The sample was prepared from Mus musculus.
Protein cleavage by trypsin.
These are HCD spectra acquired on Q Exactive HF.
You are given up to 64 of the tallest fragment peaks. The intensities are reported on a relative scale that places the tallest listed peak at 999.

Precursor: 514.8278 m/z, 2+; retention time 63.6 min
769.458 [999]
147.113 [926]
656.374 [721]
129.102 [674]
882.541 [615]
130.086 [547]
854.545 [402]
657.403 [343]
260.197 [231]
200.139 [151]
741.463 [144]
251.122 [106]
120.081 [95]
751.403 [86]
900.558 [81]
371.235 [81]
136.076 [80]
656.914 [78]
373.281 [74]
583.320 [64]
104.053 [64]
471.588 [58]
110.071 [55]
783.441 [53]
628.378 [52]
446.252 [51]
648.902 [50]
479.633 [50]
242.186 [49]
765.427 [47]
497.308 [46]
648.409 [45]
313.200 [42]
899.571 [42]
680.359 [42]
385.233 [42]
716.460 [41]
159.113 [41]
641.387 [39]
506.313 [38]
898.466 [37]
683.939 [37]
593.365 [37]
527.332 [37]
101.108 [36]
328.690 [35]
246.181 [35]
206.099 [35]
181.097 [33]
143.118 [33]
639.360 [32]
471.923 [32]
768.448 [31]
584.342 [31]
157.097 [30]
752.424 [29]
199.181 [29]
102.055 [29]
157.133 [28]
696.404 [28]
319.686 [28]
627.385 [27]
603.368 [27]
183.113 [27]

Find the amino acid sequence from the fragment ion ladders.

The precursor sits at m/z 514.8278 with charge 2+, so the neutral mass is 1027.641 Da.

The y series is read from the C-terminus and starts from water plus a proton (19.018):
y1 147.113: +128.095 = K
y2 260.197: +113.084 = L/I
y3 373.281: +113.084 = L/I
y5 603.368: +230.087 = a mass that would fit E + T
y6 716.460: +113.092 = L/I
From: last y ion; to: whole peptide (MH+); difference: 312.19 = tentatively R + R

b series (read from the N-terminus; start 1.007, a proton):
b ion 157.097: +156.090 = a mass that would fit R, or G + V
b ion 313.200: +156.103 = R
b ion 527.332: +214.132 = a mass that would fit L/I + T
b ion 656.374: +129.042 = E
b ion 769.458: +113.084 = L/I
b ion 882.541: +113.083 = L/I
Spacing between the final b ion and MH+ minus water: 128.10 = K

Between the cleavages of b 527.332 and y 603.368, by the precursor mass: 101.04 = T

Sequence with mass gaps: [156.090 Da]RLTELLK. Leu and Ile weigh the same, so both are written L.

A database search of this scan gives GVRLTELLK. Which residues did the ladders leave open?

GV accounts for the 156.090 gap (calc. 156.090).
The whole peptide comes to 1027.639 Da, against 1027.641 measured.

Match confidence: 0.99
Marked peaks:
| m/z | ion |
|---|---|
| 769.458 | b7 |
| 147.113 | y1 |
| 656.374 | b6 |
| 129.102 | a2 |
| 882.541 | b8 |
| 130.086 | y1-NH3 |
| 854.545 | y7-H2O |
| 260.197 | y2 |
| 741.463 | a7 |
| 373.281 | y3 |
| 628.378 | a6 |
| 242.186 | y2-H2O |
| 313.200 | b3 |
| 385.233 | b7²⁺ |
| 716.460 | y6 |
| 506.313 | prec-NH3²⁺ |
| 527.332 | b5 |
| 101.108 | imm(K) |
| 328.690 | b6²⁺ |
| 157.097 | b2 |
| 752.424 | b7-NH3 |
| 102.055 | imm(E) |
| 319.686 | b6-H2O²⁺ |
| 603.368 | y5 |